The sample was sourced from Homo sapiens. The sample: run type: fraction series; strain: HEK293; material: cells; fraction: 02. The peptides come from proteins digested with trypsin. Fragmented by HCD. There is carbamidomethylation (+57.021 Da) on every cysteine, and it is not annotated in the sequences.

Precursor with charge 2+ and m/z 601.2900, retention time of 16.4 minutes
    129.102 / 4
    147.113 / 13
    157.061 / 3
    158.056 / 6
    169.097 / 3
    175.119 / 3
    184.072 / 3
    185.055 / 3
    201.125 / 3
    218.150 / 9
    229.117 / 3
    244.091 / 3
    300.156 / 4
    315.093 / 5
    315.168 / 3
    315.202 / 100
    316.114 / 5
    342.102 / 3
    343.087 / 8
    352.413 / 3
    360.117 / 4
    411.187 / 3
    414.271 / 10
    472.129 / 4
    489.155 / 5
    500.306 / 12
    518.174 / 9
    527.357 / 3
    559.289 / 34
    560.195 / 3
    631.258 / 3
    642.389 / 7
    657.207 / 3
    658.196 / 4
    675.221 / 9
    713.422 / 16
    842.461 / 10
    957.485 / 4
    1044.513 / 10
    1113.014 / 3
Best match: [Carbamyl]-NSDEADLVPAK, 99%
Molecular formula: C49H80N14O21 | From protein: Chromobox protein homolog 1 (CBX1, P83916) | Organism: Homo sapiens | Residues the ladder does not order: none
Assignments:
y1: 147.113
y2: 218.150
y3: 315.202
y4: 414.271
y5: 527.357
y6: 642.389
y7: 713.422
y8: 842.461
y9: 957.485
y10: 1044.513
b1: 158.056
b3: 360.117
b4: 489.155
b5: 560.195
b6: 675.221
y1-H2O: 129.102
y2-NH3: 201.125
b3-H2O: 342.102
b3-NH3: 343.087
b4-NH3: 472.129
b6-H2O: 657.207
b6-NH3: 658.196
int PA: 169.097
int DL: 229.117
int ADL: 300.156
int DEA: 316.114